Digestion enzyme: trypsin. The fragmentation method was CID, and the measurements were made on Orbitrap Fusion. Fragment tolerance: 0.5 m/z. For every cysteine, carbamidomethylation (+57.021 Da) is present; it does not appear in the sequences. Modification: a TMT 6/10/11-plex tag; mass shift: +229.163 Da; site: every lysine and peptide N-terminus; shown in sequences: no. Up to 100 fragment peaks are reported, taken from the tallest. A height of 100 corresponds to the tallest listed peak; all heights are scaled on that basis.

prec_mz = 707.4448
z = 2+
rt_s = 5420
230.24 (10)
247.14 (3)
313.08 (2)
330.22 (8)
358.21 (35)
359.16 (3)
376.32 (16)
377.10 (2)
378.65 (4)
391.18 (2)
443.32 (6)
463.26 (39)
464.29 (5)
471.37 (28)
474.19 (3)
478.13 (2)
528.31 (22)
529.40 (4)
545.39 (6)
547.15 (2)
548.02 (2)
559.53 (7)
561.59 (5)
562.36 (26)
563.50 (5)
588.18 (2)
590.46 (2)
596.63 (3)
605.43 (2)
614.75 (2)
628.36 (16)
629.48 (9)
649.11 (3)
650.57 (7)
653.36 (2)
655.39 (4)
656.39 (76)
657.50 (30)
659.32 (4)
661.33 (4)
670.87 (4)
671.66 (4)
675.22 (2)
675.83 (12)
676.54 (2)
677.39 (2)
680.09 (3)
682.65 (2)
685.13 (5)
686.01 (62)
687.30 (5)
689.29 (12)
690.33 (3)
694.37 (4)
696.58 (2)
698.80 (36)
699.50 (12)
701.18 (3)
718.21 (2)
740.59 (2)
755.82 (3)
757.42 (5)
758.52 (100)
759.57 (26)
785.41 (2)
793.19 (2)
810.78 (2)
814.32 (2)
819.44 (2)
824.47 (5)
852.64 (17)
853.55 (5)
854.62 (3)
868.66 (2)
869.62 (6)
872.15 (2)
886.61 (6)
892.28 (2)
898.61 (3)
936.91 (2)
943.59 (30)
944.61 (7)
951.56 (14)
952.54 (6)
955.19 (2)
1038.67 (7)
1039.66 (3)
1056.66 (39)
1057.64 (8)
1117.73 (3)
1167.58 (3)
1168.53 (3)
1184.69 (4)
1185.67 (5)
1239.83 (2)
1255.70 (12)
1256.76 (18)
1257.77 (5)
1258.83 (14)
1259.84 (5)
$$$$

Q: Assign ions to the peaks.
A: 758.52 y5, 656.39 b4, 463.26 y2, 1056.66 y8, 698.80 precursor-H2O^2, 358.21 b1, 943.59 y7, 657.50 b4 13C, 471.37 b2, 562.36 y3, 759.57 y5 13C, 528.31 b3, 852.64 b6, 628.36 a4, 376.32 y1, 951.56 b7, 1057.64 y8 13C, 330.22 a1, 944.61 y7 13C, 869.62 y6-NH3, 952.54 b7 13C, 886.61 y6, 443.32 a2, 545.39 y3-NH3, 824.47 a6, 563.50 y3 13C, 853.55 b6 13C, 464.29 y2 13C, 529.40 b3 13C

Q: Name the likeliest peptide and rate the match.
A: QLGQPVVSK - near certain

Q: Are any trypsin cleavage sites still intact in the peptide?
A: No site was missed.

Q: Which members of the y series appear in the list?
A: y1, y2, y3, y5, y6, y7 and y8.

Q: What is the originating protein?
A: Myosin light chain kinase, smooth muscle (MYLK, Q15746), residues 130 to 138.

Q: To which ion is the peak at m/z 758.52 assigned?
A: At m/z 758.52: y5, corresponding to the last 5 residues (PVVSK), charge 1+.